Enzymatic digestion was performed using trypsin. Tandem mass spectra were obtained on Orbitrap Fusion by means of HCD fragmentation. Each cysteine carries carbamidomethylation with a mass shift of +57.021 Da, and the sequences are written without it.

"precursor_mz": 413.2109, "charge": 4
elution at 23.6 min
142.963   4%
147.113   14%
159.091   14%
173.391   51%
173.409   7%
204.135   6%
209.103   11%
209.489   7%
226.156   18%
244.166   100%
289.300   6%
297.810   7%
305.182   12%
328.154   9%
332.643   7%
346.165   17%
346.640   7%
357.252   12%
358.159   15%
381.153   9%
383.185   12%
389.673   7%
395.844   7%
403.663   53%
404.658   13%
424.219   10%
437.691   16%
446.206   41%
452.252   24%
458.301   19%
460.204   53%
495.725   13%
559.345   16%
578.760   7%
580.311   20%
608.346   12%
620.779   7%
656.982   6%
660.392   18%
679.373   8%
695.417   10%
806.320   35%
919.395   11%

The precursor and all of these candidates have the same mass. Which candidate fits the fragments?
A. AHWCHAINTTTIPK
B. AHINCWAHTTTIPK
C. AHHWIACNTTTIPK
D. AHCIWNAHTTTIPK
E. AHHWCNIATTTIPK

Answer: E (AHHWCNIATTTIPK).

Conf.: confident, 99%
Labelled peaks: 147.113: y1+ | 244.166: y2+ | 357.252: y3+ | 458.301: y4+ | 559.345: y5+ | 660.392: y6+ | 209.103: b2+ | 346.165: b3+ | 346.640: b5++ | 806.320: b6+ | 403.663: b6++ | 919.395: b7+ | 460.204: b7++ | 495.725: b8++ | 226.156: y2-H2O+ | 328.154: b3-H2O+ | 159.091: imm(W)